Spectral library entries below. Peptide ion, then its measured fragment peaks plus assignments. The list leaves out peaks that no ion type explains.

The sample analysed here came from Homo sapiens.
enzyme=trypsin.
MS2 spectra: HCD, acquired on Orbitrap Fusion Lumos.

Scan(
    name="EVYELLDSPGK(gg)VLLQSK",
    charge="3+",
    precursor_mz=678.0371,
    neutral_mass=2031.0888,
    ms2=[(201.123, 674, "a2"), (211.106, 222, "b2-H2O"), (229.120, 345, "b2"), (406.198, 267, "int(YEL)"), (475.293, 224, "y4"), (503.214, 246, "b4-H2O"), (542.328, 999, "y9^2"), (585.842, 380, "y10^2"), (588.372, 353, "y5"), (643.364, 217, "y11^2"), (687.432, 435, "y6"), (756.444, 328, "y13^2"), (902.487, 301, "y15^2"), (1083.647, 511, "y9"), (1170.684, 351, "y10"), (1285.720, 238, "y11")]
)
Confidence: confident, 99%